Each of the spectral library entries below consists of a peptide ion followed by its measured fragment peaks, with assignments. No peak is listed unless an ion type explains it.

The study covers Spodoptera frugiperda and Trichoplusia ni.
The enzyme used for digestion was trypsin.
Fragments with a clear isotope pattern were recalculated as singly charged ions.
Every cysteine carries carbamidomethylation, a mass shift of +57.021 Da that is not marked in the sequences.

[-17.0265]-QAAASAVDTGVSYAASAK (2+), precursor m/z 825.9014
129.102; 291 <y1-H2O>,
130.086; 109 <y1-NH3>,
136.076; 184 <imm(Y)>,
141.066; 93 <int. AS-H2O>,
147.113; 256 <y1>,
159.077; 180 <int. AS>,
200.139; 103 <y2-H2O>,
201.123; 219 <y2-NH3>,
212.103; 216 <int. AAS-H2O>,
218.150; 87 <y2>,
226.119; 309 <a3>,
230.114; 129 <int. AAS>,
254.114; 520 <b3>,
258.146; 99 <int. SAV>,
297.156; 513 <a4>,
305.182; 250 <y3>,
325.150; 999 <b4>,
373.172; 83 <int. SAVD>,
376.219; 248 <y4>,
394.172; 915 <b5-H2O>,
412.182; 300 <b5>,
447.257; 263 <y5>,
465.210; 698 <b6-H2O>,
483.221; 192 <b6>,
582.287; 120 <b7>,
610.320; 153 <y6>,
697.352; 422 <y7>,
796.421; 93 <y8>,
853.442; 308 <y9>,
954.489; 291 <y10>,
1051.510; 143 <y11-H2O>,
1069.517; 673 <y11>,
1168.585; 397 <y12>
Probability correct: 0.99

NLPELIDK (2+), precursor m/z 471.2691
129.103; 168 <y1-H2O>,
130.087; 88 <y1-NH3>,
147.113; 147 <y1>,
200.140; 999 <a2>,
228.134; 93 <b2>,
262.139; 180 <y2>,
340.187; 468 <int. LPE>,
375.224; 124 <y3>,
453.274; 86 <int. LPEL>,
488.309; 143 <y4>,
568.299; 91 <int. PELID>,
617.351; 71 <y5>,
714.404; 524 <y6>
Probability correct: 0.99

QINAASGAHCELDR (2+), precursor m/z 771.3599
110.072; 127 <imm(H)>,
129.066; 214 <int. GA>,
133.043; 167 <imm(C(cam))>,
175.119; 530 <y1>,
186.087; 138 <int. NA>,
214.155; 860 <a2>,
224.139; 198 <b2-H2O>,
225.123; 165 <b2-NH3>,
242.150; 199 <b2>,
338.182; 180 <b3-H2O>,
339.166; 777 <b3-NH3>,
356.193; 141 <b3>,
403.230; 144 <y3>,
409.220; 119 <b4-H2O>,
410.204; 371 <b4-NH3>,
692.303; 238 <y5>,
829.361; 425 <y6>,
900.399; 166 <y7>,
957.420; 460 <y8>,
1026.438; 182 <y9-H2O>,
1044.453; 999 <y9>,
1115.489; 624 <y10>,
1186.525; 328 <y11>,
1283.543; 115 <y12-NH3>,
1300.569; 667 <y12>
Probability correct: 0.99

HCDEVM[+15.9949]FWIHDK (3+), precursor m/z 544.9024
110.072; 999 <imm(H)>,
120.081; 506 <imm(F)>,
129.102; 195 <y1-H2O>,
130.086; 143 <y1-NH3>,
147.113; 231 <y1>,
159.092; 417 <imm(W)>,
251.150; 169 <int. IH>,
253.093; 382 <int. HD>,
262.140; 261 <y2>,
298.095; 211 <b2>,
366.178; 108 <int. IHD>,
395.112; 102 <b3-H2O>,
399.198; 521 <y3>,
413.124; 177 <b3>,
512.283; 261 <y4>,
542.166; 595 <b4>,
613.237; 152 <a5>,
641.234; 604 <b5>,
698.361; 200 <y5>,
788.270; 138 <b6>,
845.432; 181 <y6>
Probability correct: 0.99

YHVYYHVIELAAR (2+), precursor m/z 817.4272
110.072; 258 <imm(H)>,
136.076; 115 <imm(Y)>,
175.119; 160 <y1>,
209.140; 120 <int. HV-CO>,
237.135; 124 <int. HV>,
273.135; 162 <a2>,
301.129; 999 <b2>,
382.187; 64 <b3-H2O>,
400.198; 506 <b3>,
430.277; 85 <y4>,
563.262; 122 <b4>,
672.405; 128 <y6>,
771.474; 160 <y7>,
908.533; 334 <y8>,
1071.593; 290 <y9>,
1234.658; 482 <y10>,
1333.727; 384 <y11>
Probability correct: 0.99